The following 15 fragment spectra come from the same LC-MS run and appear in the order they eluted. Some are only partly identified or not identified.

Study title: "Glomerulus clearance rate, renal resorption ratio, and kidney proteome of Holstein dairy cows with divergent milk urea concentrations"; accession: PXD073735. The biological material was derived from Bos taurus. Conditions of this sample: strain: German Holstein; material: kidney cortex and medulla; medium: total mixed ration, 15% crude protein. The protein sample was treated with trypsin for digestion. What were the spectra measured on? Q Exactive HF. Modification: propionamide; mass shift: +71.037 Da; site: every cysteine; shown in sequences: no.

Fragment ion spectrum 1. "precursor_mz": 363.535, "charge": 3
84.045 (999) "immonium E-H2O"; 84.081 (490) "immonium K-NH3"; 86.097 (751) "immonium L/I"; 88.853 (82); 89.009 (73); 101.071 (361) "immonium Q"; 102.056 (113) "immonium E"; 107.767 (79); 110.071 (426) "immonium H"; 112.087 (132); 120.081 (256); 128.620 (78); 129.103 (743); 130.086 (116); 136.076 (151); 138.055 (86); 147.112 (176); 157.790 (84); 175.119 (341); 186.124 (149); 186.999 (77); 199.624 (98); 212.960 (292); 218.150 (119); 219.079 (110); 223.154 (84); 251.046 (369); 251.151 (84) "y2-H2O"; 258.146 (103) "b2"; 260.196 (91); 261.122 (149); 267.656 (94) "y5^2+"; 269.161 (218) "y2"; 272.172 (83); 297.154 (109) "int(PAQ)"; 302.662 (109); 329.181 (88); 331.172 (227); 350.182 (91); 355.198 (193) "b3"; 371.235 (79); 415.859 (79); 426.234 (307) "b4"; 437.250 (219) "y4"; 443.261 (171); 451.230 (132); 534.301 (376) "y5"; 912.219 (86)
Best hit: KEPAQPPAHL isolated at M+1
Estimated confidence: 99%

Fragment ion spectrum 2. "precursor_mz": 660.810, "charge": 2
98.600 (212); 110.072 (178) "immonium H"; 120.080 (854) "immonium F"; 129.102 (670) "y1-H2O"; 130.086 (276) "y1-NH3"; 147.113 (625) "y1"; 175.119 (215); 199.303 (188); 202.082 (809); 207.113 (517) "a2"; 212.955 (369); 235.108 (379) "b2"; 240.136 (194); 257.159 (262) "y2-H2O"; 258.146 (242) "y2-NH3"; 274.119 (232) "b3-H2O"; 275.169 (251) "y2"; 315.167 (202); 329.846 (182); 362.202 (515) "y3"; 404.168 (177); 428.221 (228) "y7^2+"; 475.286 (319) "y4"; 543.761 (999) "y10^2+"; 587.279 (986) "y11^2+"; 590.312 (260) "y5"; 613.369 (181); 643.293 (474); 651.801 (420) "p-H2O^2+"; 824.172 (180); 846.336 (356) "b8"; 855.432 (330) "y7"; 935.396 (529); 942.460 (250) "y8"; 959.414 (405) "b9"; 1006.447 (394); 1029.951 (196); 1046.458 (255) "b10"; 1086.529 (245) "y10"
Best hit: FSGSSHQDLSQK
Estimated confidence: 99%

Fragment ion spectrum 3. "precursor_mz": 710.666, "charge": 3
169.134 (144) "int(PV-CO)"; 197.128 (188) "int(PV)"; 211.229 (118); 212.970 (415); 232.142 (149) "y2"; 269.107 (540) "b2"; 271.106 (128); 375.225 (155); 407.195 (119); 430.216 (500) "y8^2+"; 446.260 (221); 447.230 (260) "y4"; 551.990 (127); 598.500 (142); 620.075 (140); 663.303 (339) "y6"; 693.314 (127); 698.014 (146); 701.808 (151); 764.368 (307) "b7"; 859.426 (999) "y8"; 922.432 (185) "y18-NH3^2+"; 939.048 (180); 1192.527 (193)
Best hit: MHPVEGICSSGTPVTDSQGR isolated at M+1
Estimated confidence: 90%

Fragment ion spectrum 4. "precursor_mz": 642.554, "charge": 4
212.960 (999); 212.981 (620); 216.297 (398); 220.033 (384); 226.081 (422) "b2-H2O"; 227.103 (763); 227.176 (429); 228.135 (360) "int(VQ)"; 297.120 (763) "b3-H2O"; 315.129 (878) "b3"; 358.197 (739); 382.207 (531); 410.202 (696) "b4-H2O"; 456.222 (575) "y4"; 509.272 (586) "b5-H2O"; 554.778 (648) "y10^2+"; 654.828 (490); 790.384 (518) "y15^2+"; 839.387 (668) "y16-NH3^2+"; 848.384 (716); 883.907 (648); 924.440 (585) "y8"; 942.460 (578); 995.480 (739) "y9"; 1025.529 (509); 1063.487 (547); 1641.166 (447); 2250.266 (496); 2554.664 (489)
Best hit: ENALVQM[Oxidation]ADGSQAQLAMSHLN[Deamidated]GHK
Estimated confidence: 85%

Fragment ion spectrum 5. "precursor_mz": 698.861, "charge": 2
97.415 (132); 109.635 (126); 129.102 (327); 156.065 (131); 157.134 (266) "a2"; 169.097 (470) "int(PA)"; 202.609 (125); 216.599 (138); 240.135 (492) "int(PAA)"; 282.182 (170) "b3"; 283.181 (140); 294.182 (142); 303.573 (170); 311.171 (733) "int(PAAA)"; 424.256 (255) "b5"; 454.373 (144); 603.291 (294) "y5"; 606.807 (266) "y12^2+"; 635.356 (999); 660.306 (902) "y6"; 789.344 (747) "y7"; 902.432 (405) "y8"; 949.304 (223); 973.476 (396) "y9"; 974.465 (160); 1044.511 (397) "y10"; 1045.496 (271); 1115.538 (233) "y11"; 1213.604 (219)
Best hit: ALPAAAIEGPAYN[Ammonia-loss]R
Estimated confidence: 70%

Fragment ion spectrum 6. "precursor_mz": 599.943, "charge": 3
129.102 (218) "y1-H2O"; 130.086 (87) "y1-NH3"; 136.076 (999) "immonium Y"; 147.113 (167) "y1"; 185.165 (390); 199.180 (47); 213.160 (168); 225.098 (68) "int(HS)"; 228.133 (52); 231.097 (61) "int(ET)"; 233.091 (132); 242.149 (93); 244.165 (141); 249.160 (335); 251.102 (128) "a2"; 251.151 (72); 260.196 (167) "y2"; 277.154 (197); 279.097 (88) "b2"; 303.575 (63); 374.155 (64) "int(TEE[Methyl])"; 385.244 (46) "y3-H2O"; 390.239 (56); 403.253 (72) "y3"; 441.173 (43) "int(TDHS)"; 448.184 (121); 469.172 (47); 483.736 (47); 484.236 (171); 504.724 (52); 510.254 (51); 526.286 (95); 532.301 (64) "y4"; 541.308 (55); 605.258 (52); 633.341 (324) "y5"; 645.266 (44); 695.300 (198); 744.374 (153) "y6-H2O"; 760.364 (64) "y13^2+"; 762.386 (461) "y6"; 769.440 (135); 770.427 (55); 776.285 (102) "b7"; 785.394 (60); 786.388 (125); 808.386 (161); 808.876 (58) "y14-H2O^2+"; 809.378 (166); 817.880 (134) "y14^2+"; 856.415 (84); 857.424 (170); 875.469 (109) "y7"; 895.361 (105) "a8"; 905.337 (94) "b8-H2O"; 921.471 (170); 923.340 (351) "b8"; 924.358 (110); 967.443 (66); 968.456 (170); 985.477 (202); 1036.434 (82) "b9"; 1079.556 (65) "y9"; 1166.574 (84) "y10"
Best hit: YDTDHSGFIETEE[Methyl]LK
Estimated confidence: 90%

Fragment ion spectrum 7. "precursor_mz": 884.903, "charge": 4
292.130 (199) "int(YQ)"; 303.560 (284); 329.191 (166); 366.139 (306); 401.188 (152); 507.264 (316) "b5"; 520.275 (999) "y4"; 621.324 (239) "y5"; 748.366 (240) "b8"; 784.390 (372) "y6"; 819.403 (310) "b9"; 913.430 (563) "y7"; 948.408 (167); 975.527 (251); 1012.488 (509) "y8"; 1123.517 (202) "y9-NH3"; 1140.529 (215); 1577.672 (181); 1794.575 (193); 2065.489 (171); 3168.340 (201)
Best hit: AHIANPSGASTECFVTDNADGTYQVEYTPFEK isolated at M+3
Estimated confidence: 85%

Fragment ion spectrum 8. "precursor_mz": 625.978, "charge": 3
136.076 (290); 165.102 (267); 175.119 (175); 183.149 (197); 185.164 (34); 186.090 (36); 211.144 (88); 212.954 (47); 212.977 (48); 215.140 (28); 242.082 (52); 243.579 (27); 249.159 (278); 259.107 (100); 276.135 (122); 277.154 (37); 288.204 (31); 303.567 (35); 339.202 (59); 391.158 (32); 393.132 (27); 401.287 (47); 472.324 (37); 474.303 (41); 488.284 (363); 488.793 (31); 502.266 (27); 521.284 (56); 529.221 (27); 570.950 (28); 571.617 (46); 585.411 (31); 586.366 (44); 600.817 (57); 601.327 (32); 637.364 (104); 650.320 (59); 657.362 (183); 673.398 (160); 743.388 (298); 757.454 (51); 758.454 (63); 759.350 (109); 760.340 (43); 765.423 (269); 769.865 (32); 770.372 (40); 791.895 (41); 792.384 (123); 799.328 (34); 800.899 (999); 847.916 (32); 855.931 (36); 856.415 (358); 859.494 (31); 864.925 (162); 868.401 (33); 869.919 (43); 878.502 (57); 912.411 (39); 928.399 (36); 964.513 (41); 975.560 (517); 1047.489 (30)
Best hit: no peptide assigned

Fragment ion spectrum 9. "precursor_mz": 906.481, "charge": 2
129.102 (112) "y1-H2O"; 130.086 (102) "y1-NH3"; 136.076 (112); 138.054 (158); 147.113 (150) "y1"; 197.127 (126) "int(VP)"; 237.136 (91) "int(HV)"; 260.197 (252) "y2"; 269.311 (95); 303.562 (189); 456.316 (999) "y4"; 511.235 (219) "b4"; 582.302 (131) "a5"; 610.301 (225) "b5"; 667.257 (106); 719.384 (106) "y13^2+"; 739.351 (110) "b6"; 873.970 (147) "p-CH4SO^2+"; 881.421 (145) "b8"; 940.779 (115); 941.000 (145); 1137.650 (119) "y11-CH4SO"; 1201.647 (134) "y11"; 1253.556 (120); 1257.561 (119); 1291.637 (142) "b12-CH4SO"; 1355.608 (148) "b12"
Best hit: IMEHVEAAM[Oxidation]DLVPVLK isolated at M+1
Estimated confidence: 99%

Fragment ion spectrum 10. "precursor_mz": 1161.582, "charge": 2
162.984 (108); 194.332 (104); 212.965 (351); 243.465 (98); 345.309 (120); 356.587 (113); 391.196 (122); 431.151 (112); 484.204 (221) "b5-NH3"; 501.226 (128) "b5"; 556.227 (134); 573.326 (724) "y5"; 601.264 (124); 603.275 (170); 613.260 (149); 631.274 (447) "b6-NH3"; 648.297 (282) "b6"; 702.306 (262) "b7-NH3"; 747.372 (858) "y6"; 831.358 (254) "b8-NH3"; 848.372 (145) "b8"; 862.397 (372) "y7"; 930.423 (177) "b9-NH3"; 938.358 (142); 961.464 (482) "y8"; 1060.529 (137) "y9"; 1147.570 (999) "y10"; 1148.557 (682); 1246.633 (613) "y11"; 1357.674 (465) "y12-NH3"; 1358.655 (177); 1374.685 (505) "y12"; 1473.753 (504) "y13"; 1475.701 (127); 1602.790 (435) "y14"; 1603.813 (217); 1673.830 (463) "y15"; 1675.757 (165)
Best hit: GLTDNFAEVQVSVVDCPDLTK isolated at M+1
Estimated confidence: 90%

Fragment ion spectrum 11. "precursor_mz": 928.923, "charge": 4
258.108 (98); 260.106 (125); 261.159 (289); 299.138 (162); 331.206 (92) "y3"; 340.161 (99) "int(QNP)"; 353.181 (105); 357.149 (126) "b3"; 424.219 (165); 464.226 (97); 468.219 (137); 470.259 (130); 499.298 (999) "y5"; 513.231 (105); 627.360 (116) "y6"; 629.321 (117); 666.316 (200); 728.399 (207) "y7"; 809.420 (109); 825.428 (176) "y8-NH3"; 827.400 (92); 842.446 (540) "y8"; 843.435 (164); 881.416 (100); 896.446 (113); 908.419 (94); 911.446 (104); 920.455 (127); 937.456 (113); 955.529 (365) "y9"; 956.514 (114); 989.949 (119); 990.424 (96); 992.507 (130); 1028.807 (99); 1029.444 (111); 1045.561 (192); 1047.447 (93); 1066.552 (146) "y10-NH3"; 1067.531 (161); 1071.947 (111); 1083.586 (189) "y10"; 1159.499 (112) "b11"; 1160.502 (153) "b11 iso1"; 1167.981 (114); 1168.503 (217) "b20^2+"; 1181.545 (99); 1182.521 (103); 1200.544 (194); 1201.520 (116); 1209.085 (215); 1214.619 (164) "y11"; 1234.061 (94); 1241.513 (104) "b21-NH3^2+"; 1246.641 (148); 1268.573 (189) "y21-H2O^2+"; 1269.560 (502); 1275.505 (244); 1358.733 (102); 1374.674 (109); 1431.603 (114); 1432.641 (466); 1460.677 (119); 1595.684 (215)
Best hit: NQNPN[Deamidated]GEGLPHWPMFDQEDQYMQLNTQPAVGR
Estimated confidence: 45%
Next best: NQNPNGEGLPHWPMFDQEDQYMQLNTQPAVGR isolated at M+1 (45%)
Deamidation and a 13C precursor both add about 1 Da.

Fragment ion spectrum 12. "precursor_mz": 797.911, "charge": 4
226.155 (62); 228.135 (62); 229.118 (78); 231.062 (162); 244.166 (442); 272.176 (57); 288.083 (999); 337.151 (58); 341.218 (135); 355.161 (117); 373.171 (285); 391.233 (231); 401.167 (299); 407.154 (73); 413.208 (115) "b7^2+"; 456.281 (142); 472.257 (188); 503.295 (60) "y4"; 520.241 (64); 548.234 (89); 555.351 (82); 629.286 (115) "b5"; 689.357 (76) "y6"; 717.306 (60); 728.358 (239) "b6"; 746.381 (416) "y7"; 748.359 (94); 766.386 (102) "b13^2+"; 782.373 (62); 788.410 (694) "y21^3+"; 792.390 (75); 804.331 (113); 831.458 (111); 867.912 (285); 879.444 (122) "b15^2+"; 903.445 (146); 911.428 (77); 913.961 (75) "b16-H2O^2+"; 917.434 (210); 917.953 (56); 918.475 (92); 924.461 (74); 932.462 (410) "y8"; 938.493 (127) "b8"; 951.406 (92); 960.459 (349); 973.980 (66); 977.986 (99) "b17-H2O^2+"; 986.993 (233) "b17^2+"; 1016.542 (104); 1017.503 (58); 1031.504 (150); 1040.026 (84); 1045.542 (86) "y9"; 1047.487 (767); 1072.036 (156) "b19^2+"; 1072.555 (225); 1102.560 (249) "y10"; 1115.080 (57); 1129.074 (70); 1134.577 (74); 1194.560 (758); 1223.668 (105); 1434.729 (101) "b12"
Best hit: ERVEDVPIPVHYPPESQLGLWGGEGWLK isolated at M+1
Estimated confidence: 99%

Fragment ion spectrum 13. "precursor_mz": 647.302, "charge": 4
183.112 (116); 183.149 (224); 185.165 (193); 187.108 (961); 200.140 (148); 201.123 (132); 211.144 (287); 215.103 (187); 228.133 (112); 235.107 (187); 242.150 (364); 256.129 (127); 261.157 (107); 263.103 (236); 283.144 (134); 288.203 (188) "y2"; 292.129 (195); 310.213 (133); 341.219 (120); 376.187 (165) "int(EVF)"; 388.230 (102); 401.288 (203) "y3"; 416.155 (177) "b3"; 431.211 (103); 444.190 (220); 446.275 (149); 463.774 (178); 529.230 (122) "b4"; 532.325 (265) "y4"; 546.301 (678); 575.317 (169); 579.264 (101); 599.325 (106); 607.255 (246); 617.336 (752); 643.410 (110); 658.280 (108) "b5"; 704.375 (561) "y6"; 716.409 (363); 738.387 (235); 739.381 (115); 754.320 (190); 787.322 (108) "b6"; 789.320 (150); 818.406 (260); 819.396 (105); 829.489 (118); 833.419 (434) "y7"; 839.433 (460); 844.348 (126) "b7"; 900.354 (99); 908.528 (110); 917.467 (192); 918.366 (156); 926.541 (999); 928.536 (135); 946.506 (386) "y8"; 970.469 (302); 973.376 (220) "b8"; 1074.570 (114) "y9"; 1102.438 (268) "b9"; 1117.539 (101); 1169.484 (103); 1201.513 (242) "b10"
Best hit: DYHIEEGEEVFYQLEGDMLLR isolated at M+1
Estimated confidence: 99%

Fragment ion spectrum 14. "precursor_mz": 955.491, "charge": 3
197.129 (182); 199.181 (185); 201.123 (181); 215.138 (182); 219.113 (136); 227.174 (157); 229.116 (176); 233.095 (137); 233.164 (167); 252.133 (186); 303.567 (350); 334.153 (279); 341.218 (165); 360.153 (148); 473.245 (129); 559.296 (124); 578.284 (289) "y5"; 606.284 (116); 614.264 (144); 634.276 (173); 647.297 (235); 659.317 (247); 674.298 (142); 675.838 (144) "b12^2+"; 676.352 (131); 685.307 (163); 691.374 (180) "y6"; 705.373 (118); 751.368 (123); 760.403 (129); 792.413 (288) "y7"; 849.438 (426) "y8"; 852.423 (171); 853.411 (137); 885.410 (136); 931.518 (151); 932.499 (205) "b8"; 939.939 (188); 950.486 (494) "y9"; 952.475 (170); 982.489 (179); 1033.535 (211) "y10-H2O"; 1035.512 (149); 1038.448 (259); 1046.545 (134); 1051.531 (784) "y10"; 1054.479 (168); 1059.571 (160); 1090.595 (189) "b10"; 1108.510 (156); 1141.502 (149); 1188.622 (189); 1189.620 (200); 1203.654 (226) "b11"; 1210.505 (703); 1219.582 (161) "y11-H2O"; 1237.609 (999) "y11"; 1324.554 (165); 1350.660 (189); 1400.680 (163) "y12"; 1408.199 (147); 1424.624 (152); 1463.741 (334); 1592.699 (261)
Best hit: KFSLDDLLTGIM[Oxidation]LYWTTGTITSSQR isolated at M+1
Estimated confidence: 90%

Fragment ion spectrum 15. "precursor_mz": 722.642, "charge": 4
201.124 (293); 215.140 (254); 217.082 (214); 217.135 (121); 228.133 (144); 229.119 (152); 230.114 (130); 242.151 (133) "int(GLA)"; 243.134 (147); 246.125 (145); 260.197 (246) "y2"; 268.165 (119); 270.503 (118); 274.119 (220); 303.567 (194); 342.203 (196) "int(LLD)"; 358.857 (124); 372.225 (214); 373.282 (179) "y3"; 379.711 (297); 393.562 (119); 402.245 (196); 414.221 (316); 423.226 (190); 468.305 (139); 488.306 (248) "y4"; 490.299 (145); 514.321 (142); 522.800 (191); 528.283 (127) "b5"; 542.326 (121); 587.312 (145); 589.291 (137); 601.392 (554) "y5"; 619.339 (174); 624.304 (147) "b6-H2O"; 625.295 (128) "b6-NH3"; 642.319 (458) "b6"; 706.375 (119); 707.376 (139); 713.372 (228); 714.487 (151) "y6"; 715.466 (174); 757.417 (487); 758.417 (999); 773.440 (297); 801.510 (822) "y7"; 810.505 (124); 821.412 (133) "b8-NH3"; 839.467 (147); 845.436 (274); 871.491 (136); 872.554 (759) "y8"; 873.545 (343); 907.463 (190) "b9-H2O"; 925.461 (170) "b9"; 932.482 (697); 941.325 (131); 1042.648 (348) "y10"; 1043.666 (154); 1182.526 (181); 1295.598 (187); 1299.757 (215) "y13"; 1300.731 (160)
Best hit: VSLNNNPVSWVQTFGAEGLASLLDILK isolated at M+2
Estimated confidence: 90%